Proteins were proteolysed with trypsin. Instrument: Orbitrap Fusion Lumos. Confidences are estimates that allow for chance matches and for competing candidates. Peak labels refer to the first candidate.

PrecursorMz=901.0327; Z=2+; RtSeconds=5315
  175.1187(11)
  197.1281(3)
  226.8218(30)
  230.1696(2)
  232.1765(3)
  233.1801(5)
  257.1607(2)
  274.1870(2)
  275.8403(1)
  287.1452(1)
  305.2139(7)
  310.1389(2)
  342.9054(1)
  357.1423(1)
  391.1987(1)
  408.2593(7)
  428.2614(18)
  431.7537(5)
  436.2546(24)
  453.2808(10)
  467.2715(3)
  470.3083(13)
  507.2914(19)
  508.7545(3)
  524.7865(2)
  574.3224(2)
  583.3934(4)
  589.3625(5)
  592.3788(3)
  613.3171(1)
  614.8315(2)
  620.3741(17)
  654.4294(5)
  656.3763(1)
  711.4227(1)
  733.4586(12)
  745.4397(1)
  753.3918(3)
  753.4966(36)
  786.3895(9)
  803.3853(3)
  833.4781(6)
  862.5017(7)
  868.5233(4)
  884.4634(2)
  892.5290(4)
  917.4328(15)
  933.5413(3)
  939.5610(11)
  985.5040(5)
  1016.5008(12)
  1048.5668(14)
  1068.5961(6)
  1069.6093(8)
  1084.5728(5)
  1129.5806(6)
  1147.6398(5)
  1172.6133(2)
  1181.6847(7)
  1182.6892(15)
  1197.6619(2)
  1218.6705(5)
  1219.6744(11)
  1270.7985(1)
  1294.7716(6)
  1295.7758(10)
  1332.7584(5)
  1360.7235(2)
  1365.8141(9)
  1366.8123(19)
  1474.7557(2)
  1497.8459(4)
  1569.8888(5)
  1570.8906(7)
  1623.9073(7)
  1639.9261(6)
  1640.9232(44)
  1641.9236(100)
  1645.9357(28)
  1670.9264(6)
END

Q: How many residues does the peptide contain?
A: Peptide length = 14 residues.

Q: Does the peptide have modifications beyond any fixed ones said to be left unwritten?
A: Yes, it carries a TMTpro tag on the N-terminus.

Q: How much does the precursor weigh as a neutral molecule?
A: That works out to 1800.051 Da: (m/z − 1.00728) × 2.

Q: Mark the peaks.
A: 175.1187: y1; 257.1607: y2-NH3; 274.1870: y2; 305.2139: cleaved tag; 408.2593: a1; 436.2546: b1; 453.2808: y4-NH3; 470.3083: y4; 507.2914: b2; 583.3934: y5; 592.3788: a3; 620.3741: b3; 654.4294: y6; 733.4586: b4; 753.4966: y7; 862.5017: b5; 868.5233: y8; 933.5413: b6; 939.5610: y9; 1048.5668: b7; 1068.5961: y10; 1147.6398: b8; 1181.6847: y11; 1218.6705: b9; 1294.7716: y12; 1365.8141: y13

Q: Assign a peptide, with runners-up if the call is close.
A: (tmtpro)-MALLEADVALPVVR
P(correct): 0.99